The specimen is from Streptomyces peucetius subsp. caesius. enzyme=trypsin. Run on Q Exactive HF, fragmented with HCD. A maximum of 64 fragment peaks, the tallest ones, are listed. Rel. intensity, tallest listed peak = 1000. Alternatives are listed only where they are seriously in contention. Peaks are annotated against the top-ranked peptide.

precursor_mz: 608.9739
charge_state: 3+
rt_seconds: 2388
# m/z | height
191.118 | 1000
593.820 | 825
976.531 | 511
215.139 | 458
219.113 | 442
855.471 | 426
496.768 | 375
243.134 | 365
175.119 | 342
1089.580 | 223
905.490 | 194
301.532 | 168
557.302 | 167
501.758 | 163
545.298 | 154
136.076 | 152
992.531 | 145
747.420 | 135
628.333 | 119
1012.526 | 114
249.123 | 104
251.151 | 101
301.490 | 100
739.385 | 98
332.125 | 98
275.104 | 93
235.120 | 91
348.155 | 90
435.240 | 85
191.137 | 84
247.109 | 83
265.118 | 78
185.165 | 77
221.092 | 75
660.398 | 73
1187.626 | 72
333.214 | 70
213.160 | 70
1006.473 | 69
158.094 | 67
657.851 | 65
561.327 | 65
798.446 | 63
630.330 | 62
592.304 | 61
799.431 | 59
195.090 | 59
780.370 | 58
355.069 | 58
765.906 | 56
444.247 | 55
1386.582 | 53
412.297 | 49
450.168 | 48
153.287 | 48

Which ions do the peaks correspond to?
ion	m/z
imm Y	136.08
y1-NH3	158.09
y1	175.12
a2	191.12
internal HG	195.09
b2	219.11
internal YG	221.09
internal PH	235.12
b3	348.16
y10^2	496.77
y11^2	545.30
y5	557.30
y12^2	593.82
y14^2	657.85
y15^2	739.39
y8	798.45
y9	855.47
y10	992.53
y11	1089.58

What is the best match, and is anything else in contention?
AFEYGAPPHGGIAPGIDR
Assignment confidence: high

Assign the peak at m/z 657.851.
Peak m/z 657.851 -> y14^2: the last 14 residues (GAPPHGGIAPGIDR), charge 2+.

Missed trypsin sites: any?
No.